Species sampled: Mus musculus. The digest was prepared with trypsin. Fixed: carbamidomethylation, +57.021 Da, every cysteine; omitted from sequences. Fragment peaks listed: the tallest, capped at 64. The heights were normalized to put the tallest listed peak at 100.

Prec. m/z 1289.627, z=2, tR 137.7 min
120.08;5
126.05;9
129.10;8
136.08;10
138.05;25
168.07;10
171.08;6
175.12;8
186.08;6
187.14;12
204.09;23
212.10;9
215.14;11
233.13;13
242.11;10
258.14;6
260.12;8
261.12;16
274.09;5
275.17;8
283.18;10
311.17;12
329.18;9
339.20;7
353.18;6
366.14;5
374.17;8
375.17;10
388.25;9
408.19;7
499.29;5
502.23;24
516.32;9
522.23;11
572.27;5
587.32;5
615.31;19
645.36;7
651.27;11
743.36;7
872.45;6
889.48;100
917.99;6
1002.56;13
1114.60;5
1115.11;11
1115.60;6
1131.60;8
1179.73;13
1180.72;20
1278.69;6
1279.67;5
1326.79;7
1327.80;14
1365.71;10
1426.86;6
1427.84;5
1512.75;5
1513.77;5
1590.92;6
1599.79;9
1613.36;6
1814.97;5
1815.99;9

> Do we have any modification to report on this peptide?
No reportable modification.

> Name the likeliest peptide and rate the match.
#1 TLNPYFNESFSFEIPFEQIQK - very strong

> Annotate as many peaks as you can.
275.17: y2 | 388.25: y3 | 516.32: y4 | 645.36: y5 | 889.48: y7 | 1002.56: y8 | 1131.60: y9 | 1278.69: y10 | 1365.71: y11 | 1512.75: y12 | 1599.79: y13 | 215.14: b2 | 329.18: b3 | 129.10: y1-H2O | 258.14: y2-NH3 | 499.29: y4-NH3 | 872.45: y7-NH3 | 311.17: b3-H2O | 572.27: b5-NH3 | 187.14: a2 | 374.17: int. PFE | 375.17: int. NPY | 502.23: int. PFEQ | 522.23: int. NPYF | 615.31: int. PFEQI | 651.27: int. PYFNE | 120.08: imm F | 136.08: imm Y

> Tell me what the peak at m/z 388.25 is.
m/z 388.25 represents y3, namely the last 3 residues (IQK), charge 1+.

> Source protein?
Synaptotagmin-2 (Syt2, P46097), residues 335 to 355.